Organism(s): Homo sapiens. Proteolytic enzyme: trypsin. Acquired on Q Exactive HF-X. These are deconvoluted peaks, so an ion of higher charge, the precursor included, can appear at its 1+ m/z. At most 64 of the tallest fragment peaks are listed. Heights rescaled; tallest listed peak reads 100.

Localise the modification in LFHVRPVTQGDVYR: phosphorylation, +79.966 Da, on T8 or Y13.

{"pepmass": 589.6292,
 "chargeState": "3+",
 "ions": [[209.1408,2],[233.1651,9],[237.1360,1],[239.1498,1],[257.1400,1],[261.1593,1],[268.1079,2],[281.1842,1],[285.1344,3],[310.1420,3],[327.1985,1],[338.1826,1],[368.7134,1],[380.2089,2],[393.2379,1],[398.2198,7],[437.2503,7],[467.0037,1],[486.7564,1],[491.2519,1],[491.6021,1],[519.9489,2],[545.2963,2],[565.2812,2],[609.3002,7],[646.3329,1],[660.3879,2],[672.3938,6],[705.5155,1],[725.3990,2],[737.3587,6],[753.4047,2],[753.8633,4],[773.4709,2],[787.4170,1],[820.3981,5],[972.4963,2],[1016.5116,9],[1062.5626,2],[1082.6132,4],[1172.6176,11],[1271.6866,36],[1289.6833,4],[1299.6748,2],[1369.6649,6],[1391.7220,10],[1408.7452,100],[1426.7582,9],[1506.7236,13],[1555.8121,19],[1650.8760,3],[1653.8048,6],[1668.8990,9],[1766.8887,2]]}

The ions y3 at 437.2503, y5 at 609.3002 and y6 at 737.3587 fit T8 and not Y13. The modification is assigned to T8: LFHVRPVT[Phospho]QGDVYR.

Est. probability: 99%
Marked peaks: 1408.7452 -> y12-H3PO4, 1271.6866 -> y11-H3PO4, 1555.8121 -> y13-H3PO4, 1506.7236 -> y12, 1172.6176 -> y10-H3PO4, 233.1651 -> a2, 1016.5116 -> y9-H3PO4, 437.2503 -> y3, 398.2198 -> b3, 609.3002 -> y5, 1369.6649 -> y11, 1653.8048 -> y13, 737.3587 -> y6, 820.3981 -> y7-H3PO4, 753.8633 -> y12^2, 285.1344 -> int FH, 209.1408 -> int HV-CO, 380.2089 -> b3-H2O, 257.1400 -> int FH-CO, 261.1593 -> b2, 393.2379 -> int HVR, 327.1985 -> b5^2, 237.1360 -> int HV, 338.1826 -> y2